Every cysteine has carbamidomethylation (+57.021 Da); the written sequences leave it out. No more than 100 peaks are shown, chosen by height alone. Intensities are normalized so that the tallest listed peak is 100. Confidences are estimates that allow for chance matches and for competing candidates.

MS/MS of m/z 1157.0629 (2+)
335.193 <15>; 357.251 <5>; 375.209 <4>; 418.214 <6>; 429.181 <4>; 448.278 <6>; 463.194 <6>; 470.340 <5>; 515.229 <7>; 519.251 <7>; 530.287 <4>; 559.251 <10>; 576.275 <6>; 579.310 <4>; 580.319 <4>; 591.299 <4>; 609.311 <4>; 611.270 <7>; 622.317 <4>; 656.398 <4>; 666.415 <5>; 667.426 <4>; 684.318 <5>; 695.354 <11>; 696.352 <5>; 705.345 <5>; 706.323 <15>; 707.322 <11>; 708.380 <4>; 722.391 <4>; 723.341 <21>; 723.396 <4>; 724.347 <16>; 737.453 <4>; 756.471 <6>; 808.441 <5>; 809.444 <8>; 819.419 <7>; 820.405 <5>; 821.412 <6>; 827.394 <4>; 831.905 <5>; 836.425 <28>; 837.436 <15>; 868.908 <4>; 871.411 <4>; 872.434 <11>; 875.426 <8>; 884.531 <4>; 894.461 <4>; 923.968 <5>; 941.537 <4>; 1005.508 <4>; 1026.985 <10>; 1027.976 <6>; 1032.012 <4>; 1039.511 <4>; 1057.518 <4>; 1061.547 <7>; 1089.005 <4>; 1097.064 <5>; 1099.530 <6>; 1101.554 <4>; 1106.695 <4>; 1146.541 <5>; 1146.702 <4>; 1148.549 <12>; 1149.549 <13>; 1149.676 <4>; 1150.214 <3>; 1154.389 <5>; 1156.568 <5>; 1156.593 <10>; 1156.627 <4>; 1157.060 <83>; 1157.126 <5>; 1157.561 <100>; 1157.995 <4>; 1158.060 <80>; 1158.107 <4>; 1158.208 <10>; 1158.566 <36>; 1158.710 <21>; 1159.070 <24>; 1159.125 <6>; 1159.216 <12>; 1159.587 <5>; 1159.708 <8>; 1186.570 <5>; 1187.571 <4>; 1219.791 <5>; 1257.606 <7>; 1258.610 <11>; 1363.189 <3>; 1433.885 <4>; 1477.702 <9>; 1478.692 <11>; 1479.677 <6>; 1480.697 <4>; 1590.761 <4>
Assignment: none found
Measured neutral mass: 2312.111 Da

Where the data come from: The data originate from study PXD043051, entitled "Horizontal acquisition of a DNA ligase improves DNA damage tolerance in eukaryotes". Organism: Adineta vaga. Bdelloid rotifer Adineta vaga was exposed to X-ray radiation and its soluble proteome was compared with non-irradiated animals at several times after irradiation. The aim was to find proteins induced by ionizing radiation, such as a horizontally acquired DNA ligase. Sample details: material: whole animal soluble protein extract. The digesting enzyme was trypsin. Instrument used: timsTOF Pro.